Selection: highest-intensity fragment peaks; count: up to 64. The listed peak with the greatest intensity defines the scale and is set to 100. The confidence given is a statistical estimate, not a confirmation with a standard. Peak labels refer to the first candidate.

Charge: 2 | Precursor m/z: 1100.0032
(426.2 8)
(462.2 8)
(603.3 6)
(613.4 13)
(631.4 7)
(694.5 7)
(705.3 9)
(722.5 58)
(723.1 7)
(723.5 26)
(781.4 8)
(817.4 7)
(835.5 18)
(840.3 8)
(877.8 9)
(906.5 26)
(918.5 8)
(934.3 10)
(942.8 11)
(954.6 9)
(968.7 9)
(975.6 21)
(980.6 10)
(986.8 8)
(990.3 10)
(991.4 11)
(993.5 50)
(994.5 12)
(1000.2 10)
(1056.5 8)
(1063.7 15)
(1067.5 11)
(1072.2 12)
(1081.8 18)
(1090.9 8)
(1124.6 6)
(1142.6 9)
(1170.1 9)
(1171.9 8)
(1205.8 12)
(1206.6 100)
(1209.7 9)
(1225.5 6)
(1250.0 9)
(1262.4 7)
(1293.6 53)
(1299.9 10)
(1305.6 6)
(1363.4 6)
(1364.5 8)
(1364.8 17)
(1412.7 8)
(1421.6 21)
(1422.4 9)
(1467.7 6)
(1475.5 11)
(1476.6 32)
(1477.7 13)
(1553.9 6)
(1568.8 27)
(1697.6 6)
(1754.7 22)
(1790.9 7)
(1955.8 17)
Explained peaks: 1206.6 -> y10 | 1293.6 -> y11 | 993.5 -> b10 | 1568.8 -> y14 | 906.5 -> b9 | 1754.7 -> y16 | 1421.6 -> y13 | 975.6 -> b10-H2O | 835.5 -> b8 | 1955.8 -> b18 | 613.4 -> b6-H2O | 994.5 -> y8 | 1205.8 -> b12 | 934.3 -> y17++ | 877.8 -> y16++ | 1364.5 -> y12 | 1090.9 -> precursor-H2O++ | 840.3 -> y15-H2O++ | 631.4 -> b6 | 817.4 -> b8-H2O | 603.3 -> a6 | 1697.6 -> y15
Assignment: ALFIGEFGASPDSLM(ox)NC(cam)EPK
Reliability: 99%
Also possible: -
Mods: oxidation on M15 and carbamidomethylation on C17
Elemental formula: C96H147N23O32S2
Intensity explained: 49%
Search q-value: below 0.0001

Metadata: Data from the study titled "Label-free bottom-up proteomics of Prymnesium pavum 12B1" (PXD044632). Species of origin: Prymnesium parvum. Protein digestion was performed with trypsin. Mass spectrometer: Orbitrap Fusion. Fragmentation method: CID. Expect fragment mass errors of up to 0.5 m/z.